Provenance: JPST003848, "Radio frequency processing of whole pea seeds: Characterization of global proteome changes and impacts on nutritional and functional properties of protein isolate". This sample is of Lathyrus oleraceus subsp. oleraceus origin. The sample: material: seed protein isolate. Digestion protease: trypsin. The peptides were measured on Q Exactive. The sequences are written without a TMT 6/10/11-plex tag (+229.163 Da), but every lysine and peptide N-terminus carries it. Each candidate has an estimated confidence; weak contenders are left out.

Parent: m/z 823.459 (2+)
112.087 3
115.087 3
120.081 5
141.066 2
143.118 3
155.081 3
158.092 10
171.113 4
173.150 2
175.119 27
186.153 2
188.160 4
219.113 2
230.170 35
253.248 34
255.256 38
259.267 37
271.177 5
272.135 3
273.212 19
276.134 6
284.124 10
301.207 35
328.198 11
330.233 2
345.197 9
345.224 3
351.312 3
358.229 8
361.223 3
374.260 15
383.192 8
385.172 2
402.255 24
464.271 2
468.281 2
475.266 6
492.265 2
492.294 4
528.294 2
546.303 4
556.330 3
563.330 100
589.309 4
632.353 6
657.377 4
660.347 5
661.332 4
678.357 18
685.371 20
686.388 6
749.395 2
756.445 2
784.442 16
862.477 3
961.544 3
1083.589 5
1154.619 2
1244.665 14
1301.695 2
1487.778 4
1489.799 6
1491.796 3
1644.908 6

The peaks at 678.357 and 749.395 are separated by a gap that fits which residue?
A gap of 71.038 fits alanine (A), residue mass 71.037.

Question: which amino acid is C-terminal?
It is arginine (R).

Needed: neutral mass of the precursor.
Multiplying (m/z − 1.00728) by 2 gives a neutral mass of 1644.903 Da.

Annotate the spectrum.
112.087 is imm R-NH3, 120.081 is imm F, 143.118 is int(GL-CO), 155.081 is int(PG), 158.092 is y(1)-NH3+, 171.113 is int(GL), 175.119 is y(1)+, 219.113 is int(AF), 230.170 is whole tag, 271.177 is y(2)-NH3+, 273.212 is a(1)+, 276.134 is int(AFG), 284.124 is int(PGE), 301.207 is b(1)+, 328.198 is y(3)-NH3+, 345.224 is y(3)+, 374.260 is a(2)+, 383.192 is int(PGEV), 385.172 is int(TPGE), 402.255 is b(2)+, 475.266 is y(4)-NH3+, 492.294 is y(4)+, 546.303 is y(5)-NH3+, 556.330 is b(4)+, 563.330 is y(5)+, 657.377 is a(5)+, 661.332 is y(6)-NH3+, 678.357 is y(6)+, 685.371 is b(5)+, 749.395 is y(7)+, 756.445 is a(6)+, 784.442 is b(6)+, 862.477 is y(8)+, 961.544 is y(9)+, 1083.589 is b(9)+, 1154.619 is b(10)+, 1244.665 is y(12)+, 1301.695 is b(11)+

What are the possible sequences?
ATPGEVLAN(deam)AFGLR - very high

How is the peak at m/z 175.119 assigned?
The signal at m/z 175.119 corresponds to y(1)+, namely the last residue (R), charge 1+.

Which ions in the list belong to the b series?
b1, b2, b4, b5, b6, b9, b10 and b11.

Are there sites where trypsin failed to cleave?
No site was missed.